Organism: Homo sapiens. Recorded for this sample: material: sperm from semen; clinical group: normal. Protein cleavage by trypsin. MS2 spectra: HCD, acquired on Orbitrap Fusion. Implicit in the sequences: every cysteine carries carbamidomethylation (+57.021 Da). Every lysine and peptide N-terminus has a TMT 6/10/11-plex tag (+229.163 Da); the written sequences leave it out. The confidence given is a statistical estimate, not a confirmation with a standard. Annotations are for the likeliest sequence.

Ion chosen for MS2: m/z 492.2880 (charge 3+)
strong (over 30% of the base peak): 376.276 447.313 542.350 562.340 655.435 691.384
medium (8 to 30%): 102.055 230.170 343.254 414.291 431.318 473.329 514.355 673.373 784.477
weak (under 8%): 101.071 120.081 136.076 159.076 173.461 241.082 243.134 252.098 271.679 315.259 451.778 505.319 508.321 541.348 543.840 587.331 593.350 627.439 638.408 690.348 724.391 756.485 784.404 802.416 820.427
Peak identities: imm. Q = 101.071; imm. E = 102.055; whole tag = 230.170; internal LE = 243.134; a1 = 315.259; b1 = 343.254; y1 = 376.276; b2 = 414.291; y2 = 447.313; a3 = 514.355; b3 = 542.350; y3 = 562.340; a4 = 627.439; b4-NH3 = 638.408; b4 = 655.435; y4-H2O = 673.373; y4 = 691.384; a5 = 756.485; b5 = 784.477; y5-H2O = 802.416; y5 = 820.427
Leading candidate: LAQLEEN(+0.98)AK
Estimated probability: 99%
Close rivals: none found
Molecular formula: C59[13C]8H113N13[15N]2O21
Precursor error: -1.5 ppm
Organism: Homo sapiens
Observed mass: 1473.842 Da
Residues whose order the peaks leave open: none